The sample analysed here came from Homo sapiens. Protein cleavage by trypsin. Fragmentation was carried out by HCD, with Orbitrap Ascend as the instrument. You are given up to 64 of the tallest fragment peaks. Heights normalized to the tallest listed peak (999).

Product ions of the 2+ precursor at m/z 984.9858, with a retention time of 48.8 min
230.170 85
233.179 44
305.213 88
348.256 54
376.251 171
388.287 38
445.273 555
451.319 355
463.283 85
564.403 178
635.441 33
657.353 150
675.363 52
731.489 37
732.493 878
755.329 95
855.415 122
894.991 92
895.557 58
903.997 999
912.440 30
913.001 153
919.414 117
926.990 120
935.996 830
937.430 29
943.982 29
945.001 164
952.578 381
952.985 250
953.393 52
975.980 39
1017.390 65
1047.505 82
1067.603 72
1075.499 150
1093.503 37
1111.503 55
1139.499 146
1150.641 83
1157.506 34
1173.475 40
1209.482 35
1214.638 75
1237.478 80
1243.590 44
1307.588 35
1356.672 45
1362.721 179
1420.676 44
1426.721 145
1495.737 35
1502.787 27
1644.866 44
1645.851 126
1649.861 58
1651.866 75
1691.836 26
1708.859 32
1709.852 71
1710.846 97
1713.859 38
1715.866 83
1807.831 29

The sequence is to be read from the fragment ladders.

The precursor has m/z 984.9858 and charge 2+, which gives a neutral mass of 1967.957 Da.

y ions in order from the C-terminus, measured from water plus a proton (19.018):
y1 451.319: +432.301 = K(+304.21)
y2 564.403: +113.084 = L/I
y3 635.441: +71.038 = A
y4 732.493: +97.052 = P
y5 895.557: +163.064 = Y
y6 952.578: +57.021 = G
y7 1067.603: +115.025 = D
y8 1214.638: +147.035 = M(+15.99)
y10 1426.721: +212.083 = possibly D + P (order not shown)
From the end of the y ladder to the whole peptide (MH+): 542.24 = a gap, left open

Series: b; read from: N-terminus; start: a proton (1.007):
b1 376.251: +375.244 = A with the terminal +304.21
b ion 755.329: +379.078 = a gap, left open
b ion 1017.390: +262.061 = possibly D + M(+15.99), or M + M (order not shown)
b ion 1237.478: +220.088 = possibly G + Y (order not shown)

The complement of y 1426.721 lies 167.00 from b 376.251: S(+79.97)

What the steps support is [TMTpro]-AS[Phospho]{212.083}M[Oxidation]DGYPALK[TMTpro]; they leave the rest open. Read L as L or I.

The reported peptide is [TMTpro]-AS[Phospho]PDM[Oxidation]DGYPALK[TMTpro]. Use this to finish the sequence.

PD weighs 212.080, for the gap of 212.083.
Total: 1967.956 Da calculated, 1967.957 Da from the precursor.

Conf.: near certain, 99%
Assigned peaks: 732.49 -> y4, 936.00 -> precursor-H3PO4++, 445.27 -> b2-H3PO4, 952.58 -> y6, 451.32 -> y1, 952.99 -> precursor-CH4SO++, 1362.72 -> y10-CH4SO, 564.40 -> y2, 376.25 -> b1, 657.35 -> b4-H3PO4, 1139.50 -> b8-H3PO4, 1426.72 -> y10, 919.41 -> b6-H3PO4, 755.33 -> b4, 305.21 -> whole tag, 1150.64 -> y8-CH4SO, 1237.48 -> b8, 1214.64 -> y8, 1067.60 -> y7, 1017.39 -> b6, 895.56 -> y5, 348.26 -> a1, 953.39 -> b6-CH4SO, 1420.68 -> b11-H3PO4, 1173.48 -> b8-CH4SO, 975.98 -> precursor-H2O++, 1307.59 -> b10-H3PO4, 1209.48 -> a8, 1495.74 -> y11-H3PO4, 635.44 -> y3